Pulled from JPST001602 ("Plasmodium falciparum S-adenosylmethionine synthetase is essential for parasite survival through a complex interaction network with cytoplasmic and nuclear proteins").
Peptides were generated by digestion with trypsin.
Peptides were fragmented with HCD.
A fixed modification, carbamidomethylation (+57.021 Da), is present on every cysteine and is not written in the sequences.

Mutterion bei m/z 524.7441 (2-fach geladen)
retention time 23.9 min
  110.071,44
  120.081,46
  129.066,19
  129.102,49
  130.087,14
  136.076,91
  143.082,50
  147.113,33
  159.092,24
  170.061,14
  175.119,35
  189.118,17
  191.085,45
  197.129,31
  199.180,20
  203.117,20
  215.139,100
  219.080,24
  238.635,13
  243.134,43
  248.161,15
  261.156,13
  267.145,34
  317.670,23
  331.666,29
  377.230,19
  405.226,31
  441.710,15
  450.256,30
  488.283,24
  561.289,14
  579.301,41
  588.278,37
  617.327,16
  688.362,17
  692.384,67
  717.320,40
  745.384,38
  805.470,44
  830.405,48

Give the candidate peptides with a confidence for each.
SMLEYYSR
Conf.: 99%

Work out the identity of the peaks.
136.076  imm Y
175.119  y1
191.085  a2
219.080  b2
588.278  y4
717.320  y5
830.405  y6

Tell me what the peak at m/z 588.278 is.
The signal at m/z 588.278 corresponds to y4, namely the last 4 residues (YYSR), charge 1+.

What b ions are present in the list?
b2.

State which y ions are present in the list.
y1, y4, y5 and y6.

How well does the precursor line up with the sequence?
The theoretical m/z is 524.7420, which gives an error of +3.9 ppm.